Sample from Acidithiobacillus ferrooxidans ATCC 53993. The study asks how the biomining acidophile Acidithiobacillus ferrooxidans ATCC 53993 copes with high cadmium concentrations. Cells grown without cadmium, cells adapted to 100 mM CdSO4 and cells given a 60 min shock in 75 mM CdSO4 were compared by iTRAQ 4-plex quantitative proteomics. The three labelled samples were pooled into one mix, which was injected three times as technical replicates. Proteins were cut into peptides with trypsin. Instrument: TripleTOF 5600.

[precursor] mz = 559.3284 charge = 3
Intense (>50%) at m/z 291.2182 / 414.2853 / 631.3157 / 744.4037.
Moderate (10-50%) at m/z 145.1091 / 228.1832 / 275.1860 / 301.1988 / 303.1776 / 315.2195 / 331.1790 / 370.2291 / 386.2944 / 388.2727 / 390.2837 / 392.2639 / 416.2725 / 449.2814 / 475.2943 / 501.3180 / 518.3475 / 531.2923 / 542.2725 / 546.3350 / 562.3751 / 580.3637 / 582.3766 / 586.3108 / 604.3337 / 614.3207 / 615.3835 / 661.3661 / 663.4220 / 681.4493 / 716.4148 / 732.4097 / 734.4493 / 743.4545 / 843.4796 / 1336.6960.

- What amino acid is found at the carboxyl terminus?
  Lysine [K].

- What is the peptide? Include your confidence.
  (itraq4)-GETQALVVATLGTK(itraq4), 99%

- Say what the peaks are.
  b5 = 631.3157, y1 = 291.2182, b6 = 744.4037, y3 = 449.2814, b7 = 843.4796, y2 = 392.2639, a2 = 303.1776, cleaved tag = 145.1091, y4 = 562.3751, y5 = 663.4220, b4-H2O = 542.2725, y6 = 734.4493, a6 = 716.4148, b2 = 331.1790

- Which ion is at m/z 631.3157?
  The peak at m/z 631.3157 is the ion b5, which here means the first 5 residues (GETQA), charge 1+.

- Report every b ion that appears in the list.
  b2, b5, b6 and b7.

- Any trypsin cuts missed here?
  No, none.

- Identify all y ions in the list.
  y1, y2, y3, y4, y5 and y6.